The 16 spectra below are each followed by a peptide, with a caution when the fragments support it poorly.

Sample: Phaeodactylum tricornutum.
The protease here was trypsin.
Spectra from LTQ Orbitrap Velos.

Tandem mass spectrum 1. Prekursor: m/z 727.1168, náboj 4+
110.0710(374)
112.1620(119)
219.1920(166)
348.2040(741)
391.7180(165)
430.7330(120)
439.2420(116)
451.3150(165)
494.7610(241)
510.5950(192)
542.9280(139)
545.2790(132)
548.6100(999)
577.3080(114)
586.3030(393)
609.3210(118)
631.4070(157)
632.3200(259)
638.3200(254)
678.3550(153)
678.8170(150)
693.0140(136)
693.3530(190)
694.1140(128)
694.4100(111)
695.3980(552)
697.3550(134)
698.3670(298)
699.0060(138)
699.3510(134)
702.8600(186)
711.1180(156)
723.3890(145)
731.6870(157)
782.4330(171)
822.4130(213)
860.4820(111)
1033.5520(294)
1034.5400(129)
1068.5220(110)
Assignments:
y3 695.3980
y3++ 348.2040
y4 782.4330
y4++ 391.7180
b4 723.3890
b5++ 430.7330
b6++ 494.7610
b7++ 545.2790
b11+++ 510.5950
b12++ 822.4130
b12+++ 548.6100
b13+++ 586.3030
y3-CH4SO 631.4070
parent-CH4SO++++ 711.1180
imm H 110.0710
Top candidate: [iTRAQ8plex]-FSPSHQTGVFHNLS[Phospho]SLSPK[iTRAQ8plex]M[Oxidation]
Confidence: about even
Other candidates: [iTRAQ8plex]-FSPSHQTGVFHNLSS[Phospho]LSPK[iTRAQ8plex]M[Oxidation] (about even)

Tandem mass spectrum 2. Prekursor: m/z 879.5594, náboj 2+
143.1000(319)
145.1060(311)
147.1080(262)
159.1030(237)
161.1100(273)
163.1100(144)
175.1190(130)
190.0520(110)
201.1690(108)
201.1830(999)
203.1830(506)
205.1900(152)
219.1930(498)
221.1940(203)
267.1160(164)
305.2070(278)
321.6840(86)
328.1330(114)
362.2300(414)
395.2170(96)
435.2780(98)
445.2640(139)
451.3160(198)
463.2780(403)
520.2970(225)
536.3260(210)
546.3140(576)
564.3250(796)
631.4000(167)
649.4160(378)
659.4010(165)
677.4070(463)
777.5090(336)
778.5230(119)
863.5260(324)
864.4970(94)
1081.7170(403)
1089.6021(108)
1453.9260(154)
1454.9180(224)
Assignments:
y1 451.3160
y4 1081.7170
b1 362.2300
b2 463.2780
b3 564.3250
b4 677.4070
b2-H2O 445.2640
b3-H2O 546.3140
b4-H2O 659.4010
a2 435.2780
a3 536.3260
a4 649.4160
int(PTK[iTRAQ8plex]) 631.4000
Top candidate: [iTRAQ8plex]-GTTIPTK[iTRAQ8plex]K[iTRAQ8plex]
Confidence: almost certain
Formula: C58[13C]21H140N19[15N]3O21
Monoisotopic mass: 1757.1179 Da

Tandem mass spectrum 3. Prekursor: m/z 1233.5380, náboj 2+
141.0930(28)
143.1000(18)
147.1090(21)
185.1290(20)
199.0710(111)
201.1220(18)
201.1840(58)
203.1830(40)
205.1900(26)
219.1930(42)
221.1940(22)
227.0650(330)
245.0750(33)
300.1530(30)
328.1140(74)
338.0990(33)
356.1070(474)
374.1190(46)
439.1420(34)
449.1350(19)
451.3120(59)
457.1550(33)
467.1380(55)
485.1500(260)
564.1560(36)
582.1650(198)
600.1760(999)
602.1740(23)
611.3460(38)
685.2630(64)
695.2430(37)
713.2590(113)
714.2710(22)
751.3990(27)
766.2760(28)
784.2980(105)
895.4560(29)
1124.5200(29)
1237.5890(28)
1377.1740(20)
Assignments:
y1 451.3120
y2 611.3460
y6-CH4SO 895.4560
b2-H3PO4 227.0650
b3-H3PO4 356.1070
b4-H3PO4 485.1500
b5-H3PO4 600.1760
b6-H3PO4 713.2590
b7-H3PO4 784.2980
int(IA) 185.1290
int(DE) 245.0750
int(DIA) 300.1530
int(DEE) 374.1190
Top candidate: [Acetyl]-S[Phospho]DEEDIAALVIDNGSGM[Oxidation]C[Carbamidomethyl]K[iTRAQ8plex]
Confidence: highly likely
Other candidates: [Acetyl]-SDEEDIAALVIDNGS[Phospho]GM[Oxidation]C[Carbamidomethyl]K[iTRAQ8plex] (less likely)
Formula: C90[13C]7H161N25[15N]O42PS2
Monoisotopic mass: 2465.0646 Da

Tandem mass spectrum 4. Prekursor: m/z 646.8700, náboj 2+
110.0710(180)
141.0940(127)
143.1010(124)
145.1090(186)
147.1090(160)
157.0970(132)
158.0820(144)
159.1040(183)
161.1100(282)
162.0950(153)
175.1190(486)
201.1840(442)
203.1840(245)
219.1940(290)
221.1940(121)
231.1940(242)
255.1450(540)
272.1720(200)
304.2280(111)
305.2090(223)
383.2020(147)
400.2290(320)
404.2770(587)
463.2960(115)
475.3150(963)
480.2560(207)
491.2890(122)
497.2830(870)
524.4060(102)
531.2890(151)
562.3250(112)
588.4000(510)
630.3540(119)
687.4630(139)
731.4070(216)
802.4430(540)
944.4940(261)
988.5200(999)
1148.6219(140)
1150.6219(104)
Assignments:
y1 175.1190
y2 272.1720
y5 531.2890
y6 630.3540
y7 731.4070
y8 802.4430
b1 491.2890
b2 562.3250
y2-NH3 255.1450
a1 463.2960
Top candidate: [iTRAQ8plex]-WATVSATPR
Confidence: almost certain
Formula: C51[13C]7H93N16[15N]O16
Monoisotopic mass: 1291.7191 Da

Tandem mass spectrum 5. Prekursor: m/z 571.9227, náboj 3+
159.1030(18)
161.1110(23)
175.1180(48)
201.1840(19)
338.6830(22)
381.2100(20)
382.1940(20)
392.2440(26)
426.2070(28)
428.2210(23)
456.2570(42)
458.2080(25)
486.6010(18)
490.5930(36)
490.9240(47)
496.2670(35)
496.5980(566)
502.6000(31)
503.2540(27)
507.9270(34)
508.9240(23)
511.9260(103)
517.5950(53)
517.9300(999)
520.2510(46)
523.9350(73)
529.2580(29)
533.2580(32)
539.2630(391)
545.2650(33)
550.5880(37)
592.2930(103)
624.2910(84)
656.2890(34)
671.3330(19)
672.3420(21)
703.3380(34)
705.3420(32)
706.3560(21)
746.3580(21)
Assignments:
y1 175.1180
y4 520.2510
y5++ 338.6830
y6++ 382.1940
b1 392.2440
y4-CH4SO 456.2570
y6-NH3 746.3580
b5-H3PO4 706.3560
parent-H3PO4+++ 539.2630
parent-CH4SO+++ 550.5880
Top candidate: [iTRAQ8plex]-SS[Phospho]SASM[Oxidation]SRPM[Oxidation]TR
Confidence: about even
Other candidates: [iTRAQ8plex]-SSS[Phospho]ASM[Oxidation]SRPM[Oxidation]TR (less likely); [iTRAQ8plex]-SSSAS[Phospho]M[Oxidation]SRPM[Oxidation]TR (less likely)

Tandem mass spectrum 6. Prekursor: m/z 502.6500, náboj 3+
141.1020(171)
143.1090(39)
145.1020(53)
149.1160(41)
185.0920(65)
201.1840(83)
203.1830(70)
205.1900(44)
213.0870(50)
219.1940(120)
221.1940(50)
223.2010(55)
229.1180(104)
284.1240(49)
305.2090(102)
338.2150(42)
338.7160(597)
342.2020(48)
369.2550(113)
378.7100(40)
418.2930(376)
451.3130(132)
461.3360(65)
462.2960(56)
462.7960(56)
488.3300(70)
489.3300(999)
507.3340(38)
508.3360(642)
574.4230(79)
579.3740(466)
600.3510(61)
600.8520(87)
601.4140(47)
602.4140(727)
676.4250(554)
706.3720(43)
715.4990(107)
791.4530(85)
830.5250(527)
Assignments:
y1 451.3130
y2 508.3360
y3 579.3740
y4 676.4250
y4++ 338.7160
y5 791.4530
b1 418.2930
b2 489.3300
b3 602.4140
b4 715.4990
b5 830.5250
a2 461.3360
a3 574.4230
int(DP-CO) 185.0920
int(DP) 213.0870
int(LD) 229.1180
int(DPA) 284.1240
int(ILD) 342.2020
cleaved tag 305.2090
Top candidate: [iTRAQ8plex]-LAILDPAGK[iTRAQ8plex]
Confidence: highly likely
Formula: C55[13C]14H120N16[15N]2O18
Monoisotopic mass: 1504.9438 Da

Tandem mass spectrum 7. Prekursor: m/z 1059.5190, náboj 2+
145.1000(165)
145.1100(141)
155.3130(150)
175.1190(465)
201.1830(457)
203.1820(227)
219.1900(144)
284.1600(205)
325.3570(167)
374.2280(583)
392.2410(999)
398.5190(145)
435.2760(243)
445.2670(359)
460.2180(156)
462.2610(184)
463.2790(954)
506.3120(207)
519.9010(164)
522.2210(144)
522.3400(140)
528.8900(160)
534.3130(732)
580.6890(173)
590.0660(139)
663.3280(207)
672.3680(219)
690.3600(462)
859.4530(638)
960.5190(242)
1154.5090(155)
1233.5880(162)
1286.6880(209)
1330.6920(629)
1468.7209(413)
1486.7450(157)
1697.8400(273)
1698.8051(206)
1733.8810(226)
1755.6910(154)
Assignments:
y1 175.1190
y4 462.2610
y6 663.3280
y8 859.4530
y9 960.5190
y13 1330.6920
b1 392.2410
b2 463.2790
b3 534.3130
y15-H3PO4 1486.7450
b2-H2O 445.2670
b5-H3PO4 690.3600
a2 435.2760
a3 506.3120
int(PVS) 284.1600
Top candidate: [iTRAQ8plex]-SAASS[Phospho]PATTTPVSNSISR
Confidence: more likely than not
Other candidates: [iTRAQ8plex]-SAAS[Phospho]SPATTTPVSNSISR (less likely)

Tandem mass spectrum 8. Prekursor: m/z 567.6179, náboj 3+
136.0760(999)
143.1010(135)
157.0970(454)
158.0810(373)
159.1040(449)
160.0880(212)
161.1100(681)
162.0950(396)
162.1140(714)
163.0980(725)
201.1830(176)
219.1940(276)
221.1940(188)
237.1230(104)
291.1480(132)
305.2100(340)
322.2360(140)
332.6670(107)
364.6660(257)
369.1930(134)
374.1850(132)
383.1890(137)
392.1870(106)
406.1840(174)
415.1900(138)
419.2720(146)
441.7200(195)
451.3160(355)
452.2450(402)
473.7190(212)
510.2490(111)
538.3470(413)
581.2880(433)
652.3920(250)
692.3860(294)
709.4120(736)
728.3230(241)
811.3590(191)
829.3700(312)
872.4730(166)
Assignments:
y1 451.3160
y2 538.3470
y3 652.3920
y4 709.4120
y5 872.4730
b1 452.2450
b2 581.2880
b3 728.3230
b4 829.3700
y4-NH3 692.3860
b4-H2O 811.3590
imm Y 136.0760
cleaved tag 305.2100
Top candidate: [iTRAQ8plex]-M[Oxidation]EM[Oxidation]TYGNSK[iTRAQ8plex]
Confidence: almost certain
Formula: C57[13C]14H117N17[15N]2O24S2
Monoisotopic mass: 1699.8371 Da

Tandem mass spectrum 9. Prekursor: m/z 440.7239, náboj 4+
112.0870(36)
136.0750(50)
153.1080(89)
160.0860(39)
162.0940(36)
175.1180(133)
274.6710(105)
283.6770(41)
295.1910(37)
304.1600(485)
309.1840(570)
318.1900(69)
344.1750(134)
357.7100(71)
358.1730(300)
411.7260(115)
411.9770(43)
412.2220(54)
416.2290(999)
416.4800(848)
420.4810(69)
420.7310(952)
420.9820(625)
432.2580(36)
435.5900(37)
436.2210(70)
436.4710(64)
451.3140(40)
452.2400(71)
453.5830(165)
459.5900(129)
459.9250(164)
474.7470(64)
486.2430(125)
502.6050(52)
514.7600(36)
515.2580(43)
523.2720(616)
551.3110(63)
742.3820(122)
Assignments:
y1 175.1180
y2 304.1600
y7++ 474.7470
y8++ 523.2720
b3++ 358.1730
b9+++ 486.2430
y8-NH3++ 514.7600
b3-H3PO4++ 309.1840
b4-H3PO4++ 357.7100
parent-H3PO4++++ 416.2290
parent-H2O++++ 436.2210
parent-NH3++++ 436.4710
int(PPLRYD) 742.3820
imm R-NH3 112.0870
imm Y 136.0750
parent-H3PO4++++ isotope 416.4800
y8-NH3++ isotope 515.2580
Top candidate: [iTRAQ8plex]-SRS[Phospho]PPLRYDER
Confidence: highly likely
Formula: C65[13C]7H119N23[15N]O25P
Monoisotopic mass: 1758.8721 Da

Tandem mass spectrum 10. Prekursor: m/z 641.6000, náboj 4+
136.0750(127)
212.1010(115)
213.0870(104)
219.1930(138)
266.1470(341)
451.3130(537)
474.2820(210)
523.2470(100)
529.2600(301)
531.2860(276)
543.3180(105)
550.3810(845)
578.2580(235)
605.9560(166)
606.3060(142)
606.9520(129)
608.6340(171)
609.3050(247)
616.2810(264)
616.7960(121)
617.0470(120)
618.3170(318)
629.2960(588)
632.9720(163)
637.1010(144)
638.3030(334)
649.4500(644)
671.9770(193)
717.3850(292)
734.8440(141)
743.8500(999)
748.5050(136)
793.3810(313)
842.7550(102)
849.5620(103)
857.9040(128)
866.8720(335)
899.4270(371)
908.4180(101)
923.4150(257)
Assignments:
y1 451.3130
y2 550.3810
y3 649.4500
y4 748.5050
y5 849.5620
b9++ 638.3030
b11++ 743.8500
b12++ 793.3810
b13++ 857.9040
b14++ 908.4180
b9-H2O++ 629.2960
b11-H2O++ 734.8440
b14-H2O++ 899.4270
parent-H2O++++ 637.1010
int(PN) 212.1010
Top candidate: [iTRAQ8plex]-RAM[Oxidation]SVATGT[Phospho]PNVETVVVK[iTRAQ8plex]
Confidence: about even
Other candidates: [iTRAQ8plex]-RAM[Oxidation]SVAT[Phospho]GTPNVETVVVK[iTRAQ8plex] (less likely); [iTRAQ8plex]-RAM[Oxidation]S[Phospho]VATGTPNVETVVVK[iTRAQ8plex] (less likely)

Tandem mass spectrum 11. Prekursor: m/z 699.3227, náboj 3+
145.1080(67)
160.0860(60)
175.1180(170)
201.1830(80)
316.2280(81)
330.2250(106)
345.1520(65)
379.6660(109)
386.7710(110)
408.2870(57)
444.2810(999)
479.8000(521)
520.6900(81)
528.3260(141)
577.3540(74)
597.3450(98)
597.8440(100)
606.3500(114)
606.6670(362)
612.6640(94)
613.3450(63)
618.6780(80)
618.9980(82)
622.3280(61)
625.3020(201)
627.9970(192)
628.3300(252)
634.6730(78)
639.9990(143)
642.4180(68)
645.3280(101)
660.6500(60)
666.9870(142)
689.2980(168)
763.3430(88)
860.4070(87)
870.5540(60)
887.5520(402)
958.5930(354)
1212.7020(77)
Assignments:
y1 175.1180
b3++ 330.2250
b4++ 386.7710
b5 887.5520
b5++ 444.2810
b6 958.5930
b6++ 479.8000
b7++ 528.3260
y6-H3PO4 689.2980
y6-H3PO4++ 345.1520
y9-H3PO4++ 520.6900
b3-NH3 642.4180
b9-H3PO4++ 606.3500
Top candidate: [iTRAQ8plex]-RVVIDAPSS[Phospho]PS[Phospho]NSM[Oxidation]R
Confidence: about even
Other candidates: [iTRAQ8plex]-RVVIDAPSS[Phospho]PSNS[Phospho]M[Oxidation]R (about even)

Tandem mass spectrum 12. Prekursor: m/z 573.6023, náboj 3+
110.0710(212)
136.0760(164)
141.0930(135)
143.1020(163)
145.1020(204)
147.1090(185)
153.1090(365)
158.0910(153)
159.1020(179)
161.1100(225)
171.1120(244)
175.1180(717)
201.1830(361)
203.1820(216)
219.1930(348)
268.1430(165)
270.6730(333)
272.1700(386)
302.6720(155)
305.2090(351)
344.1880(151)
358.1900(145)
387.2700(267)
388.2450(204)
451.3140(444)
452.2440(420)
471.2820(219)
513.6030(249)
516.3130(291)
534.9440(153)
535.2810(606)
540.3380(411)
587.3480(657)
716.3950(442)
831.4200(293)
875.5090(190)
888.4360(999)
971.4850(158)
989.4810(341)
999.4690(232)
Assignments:
y1 175.1180
y3 387.2700
y4 516.3130
y5 587.3480
y6 716.3950
y7 831.4200
y8 888.4360
y9 989.4810
b1 452.2440
y1-NH3 158.0910
y9-H2O 971.4850
b2-H3PO4 535.2810
cleaved tag 305.2090
Top candidate: [iTRAQ8plex]-M[Oxidation]T[Phospho]PTGDEAEVLR
Confidence: almost certain
Formula: C61[13C]7H116N18[15N]O28PS
Monoisotopic mass: 1717.7901 Da

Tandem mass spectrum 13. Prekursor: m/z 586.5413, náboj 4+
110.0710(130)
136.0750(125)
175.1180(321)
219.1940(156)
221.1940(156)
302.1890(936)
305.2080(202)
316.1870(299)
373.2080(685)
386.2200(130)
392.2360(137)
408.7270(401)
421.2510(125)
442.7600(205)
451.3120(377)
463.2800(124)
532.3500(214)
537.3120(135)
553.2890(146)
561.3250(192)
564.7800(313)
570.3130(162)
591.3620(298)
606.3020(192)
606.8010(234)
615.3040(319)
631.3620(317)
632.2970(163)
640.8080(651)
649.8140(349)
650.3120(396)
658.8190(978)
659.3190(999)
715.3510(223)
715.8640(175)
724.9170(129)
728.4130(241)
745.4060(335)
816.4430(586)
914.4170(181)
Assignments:
y1 175.1180
y3 421.2510
y5 591.3620
y6 728.4130
y10++ 564.7800
y11++ 615.3040
y12++ 658.8190
y13++ 715.3510
b2 463.2800
b6 914.4170
y11-H2O++ 606.3020
y11-NH3++ 606.8010
y12-H2O++ 649.8140
y12-NH3++ 650.3120
b4-H3PO4 631.3620
b5-H3PO4 745.4060
b6-H3PO4 816.4430
int(AIST) 373.2080
imm H 110.0710
y12++ isotope 659.3190
Top candidate: [iTRAQ8plex]-SAS[Phospho]VNAISTGNNDHGIVFR
Confidence: almost certain
Formula: C89[13C]7H156N30[15N]O35P
Monoisotopic mass: 2342.1323 Da

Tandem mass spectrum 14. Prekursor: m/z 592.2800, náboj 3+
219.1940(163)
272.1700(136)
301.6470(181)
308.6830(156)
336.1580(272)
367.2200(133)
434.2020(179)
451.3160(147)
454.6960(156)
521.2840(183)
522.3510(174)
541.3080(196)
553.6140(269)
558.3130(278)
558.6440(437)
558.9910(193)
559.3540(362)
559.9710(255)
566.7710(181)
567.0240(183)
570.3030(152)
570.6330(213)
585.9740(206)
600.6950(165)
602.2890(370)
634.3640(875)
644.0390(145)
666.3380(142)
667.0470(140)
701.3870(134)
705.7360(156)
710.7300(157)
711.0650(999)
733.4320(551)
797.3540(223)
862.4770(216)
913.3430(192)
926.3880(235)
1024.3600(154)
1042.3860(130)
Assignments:
y4 434.2020
y6 602.2890
y6++ 301.6470
y9 913.3430
y10 1042.3860
b2 521.2840
b3 634.3640
b4 733.4320
b5 862.4770
y7-H3PO4++ 336.1580
y10-H2O 1024.3600
Top candidate: [iTRAQ8plex]-ESLVEGSS[Phospho]PASGDR
Confidence: highly likely
Formula: C62[13C]7H116N20[15N]O31P
Monoisotopic mass: 1773.8089 Da

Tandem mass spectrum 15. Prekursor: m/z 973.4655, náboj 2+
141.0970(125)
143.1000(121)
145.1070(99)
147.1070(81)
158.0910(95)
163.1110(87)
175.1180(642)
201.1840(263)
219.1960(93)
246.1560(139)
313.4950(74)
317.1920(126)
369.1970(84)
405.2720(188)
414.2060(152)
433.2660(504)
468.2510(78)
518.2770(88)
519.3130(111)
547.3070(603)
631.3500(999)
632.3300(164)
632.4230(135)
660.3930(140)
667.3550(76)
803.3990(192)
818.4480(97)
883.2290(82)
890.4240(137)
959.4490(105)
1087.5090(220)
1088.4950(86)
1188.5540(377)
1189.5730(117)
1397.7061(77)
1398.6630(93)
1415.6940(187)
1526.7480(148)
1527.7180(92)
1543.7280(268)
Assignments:
y1 175.1180
y2 246.1560
y3 317.1920
y5 518.2770
y6 631.3500
y8 803.3990
y9 890.4240
b1 433.2660
b2 547.3070
b3 660.3930
y1-NH3 158.0910
y4-NH3 414.2060
y10-H3PO4 959.4490
y12-H3PO4 1087.5090
y13-H3PO4 1188.5540
y15-H3PO4 1415.6940
a1 405.2720
a2 519.3130
Top candidate: [iTRAQ8plex]-QNITGAS[Phospho]SGDLSNAAR
Confidence: highly likely
Other candidates: [iTRAQ8plex]-QNITGASS[Phospho]GDLSNAAR (less likely)
Formula: C68[13C]7H129N25[15N]O32P
Monoisotopic mass: 1944.9209 Da

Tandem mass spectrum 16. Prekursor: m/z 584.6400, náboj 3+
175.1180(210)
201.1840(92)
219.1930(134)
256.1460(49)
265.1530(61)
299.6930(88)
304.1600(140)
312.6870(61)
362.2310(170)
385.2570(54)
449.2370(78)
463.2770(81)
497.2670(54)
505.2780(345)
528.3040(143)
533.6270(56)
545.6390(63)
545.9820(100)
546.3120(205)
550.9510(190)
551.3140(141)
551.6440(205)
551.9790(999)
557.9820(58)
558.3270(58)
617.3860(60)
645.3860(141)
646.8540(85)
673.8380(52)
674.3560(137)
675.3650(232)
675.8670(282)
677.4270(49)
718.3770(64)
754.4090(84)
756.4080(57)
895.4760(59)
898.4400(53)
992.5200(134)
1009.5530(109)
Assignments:
y1 175.1180
y3 385.2570
y5++ 299.6930
b1 362.2310
b3 546.3120
b4 645.3860
y10-H3PO4 1009.5530
y10-H3PO4++ 505.2780
y13-H3PO4++ 646.8540
b3-H2O 528.3040
a4 617.3860
parent-H3PO4+++ 551.9790
Top candidate: [iTRAQ8plex]-GPSVPSTGS[Phospho]GRPLR
Confidence: about even
Other candidates: [iTRAQ8plex]-GPSVPS[Phospho]TGSGRPLR (less likely); [iTRAQ8plex]-GPSVPST[Phospho]GSGRPLR (less likely)